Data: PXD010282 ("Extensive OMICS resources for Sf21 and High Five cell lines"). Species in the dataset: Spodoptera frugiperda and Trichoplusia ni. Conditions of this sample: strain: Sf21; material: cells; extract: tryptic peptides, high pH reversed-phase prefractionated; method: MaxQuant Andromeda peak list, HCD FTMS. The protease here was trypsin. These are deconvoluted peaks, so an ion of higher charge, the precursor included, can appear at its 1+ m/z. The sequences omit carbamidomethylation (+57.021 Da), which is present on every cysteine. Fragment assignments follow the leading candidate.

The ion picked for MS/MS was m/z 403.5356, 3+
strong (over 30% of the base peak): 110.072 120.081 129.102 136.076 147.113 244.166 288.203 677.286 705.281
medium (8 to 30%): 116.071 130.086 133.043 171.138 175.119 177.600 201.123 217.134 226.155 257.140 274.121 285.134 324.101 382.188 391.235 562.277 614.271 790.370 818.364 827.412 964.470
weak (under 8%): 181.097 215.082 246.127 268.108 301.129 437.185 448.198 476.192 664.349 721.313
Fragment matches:
* 120.081 = imm. F
* 244.166 = y2
* 110.072 = imm. H
* 136.076 = imm. Y
* 705.281 = b5
* 677.286 = a5
* 129.102 = y1-H2O
* 147.113 = y1
* 382.188 = b3
* 285.134 = internal FH
* 130.086 = y1-NH3
* 226.155 = y2-H2O
* 790.370 = a6
* 133.043 = imm. C(cam)
* 391.235 = y3
* 818.364 = b6
* 964.470 = y7
* 217.134 = a2
* 257.140 = internal FH-CO
* 324.101 = internal YC
* 274.121 = internal CL
* 827.412 = y6
* 246.127 = internal CL-CO
* 664.349 = y5
* 448.198 = internal FHY
* 301.129 = internal HY
* 437.185 = internal YCL
Suggested sequence: PFHYCLFPK
Confidence: 0.99
Competing matches: -
Modifications: only the fixed ones
Molecular formula: C60H81N13O12S
Calculated monoisotopic mass: 1207.5848 Da
Mass error: +0.1 ppm
Explained intensity: 79%
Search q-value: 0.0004
Neutral mass: 1207.585 Da
Order not fixed by the main ion series: P1-F2